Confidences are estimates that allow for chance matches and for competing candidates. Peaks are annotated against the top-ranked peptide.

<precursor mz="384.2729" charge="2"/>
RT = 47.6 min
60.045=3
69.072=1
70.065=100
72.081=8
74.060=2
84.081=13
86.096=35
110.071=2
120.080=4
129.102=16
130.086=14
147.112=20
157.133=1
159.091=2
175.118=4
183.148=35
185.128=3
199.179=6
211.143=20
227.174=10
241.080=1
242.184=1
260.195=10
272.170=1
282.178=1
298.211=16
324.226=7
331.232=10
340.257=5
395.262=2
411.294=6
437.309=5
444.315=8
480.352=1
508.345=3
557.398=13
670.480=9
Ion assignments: 147.112 (y1); 260.195 (y2); 331.232 (y3); 444.315 (y4); 557.398 (y5); 670.480 (y6); 211.143 (b2); 324.226 (b3); 437.309 (b4); 508.345 (b5); 129.102 (y1-H2O); 130.086 (y1-NH3); 242.184 (y2-H2O); 183.148 (a2); 480.352 (a5); 157.133 (internal LA-CO); 185.128 (internal LA); 199.179 (internal LI-CO); 227.174 (internal LI); 298.211 (internal ILA); 340.257 (internal LIL); 411.294 (internal LILA); 70.065 (immonium P); 84.081 (immonium K-NH3); 86.096 (immonium L/I)
Plausible peptides:
- PLILALK 0.99
Formula: C38H70N8O8
Monoisotopic mass: 766.5317 Da
Intensity explained: 92%
Backbone bonds with an ion: 6 of 6
Observed mass: 766.531 Da
Order taken from the database: none

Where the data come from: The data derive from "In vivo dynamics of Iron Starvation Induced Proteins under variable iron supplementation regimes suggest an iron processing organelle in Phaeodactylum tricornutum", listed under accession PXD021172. This sample is of Phaeodactylum tricornutum origin. Enzyme: trypsin. Mass spectrometer: Q Exactive Plus.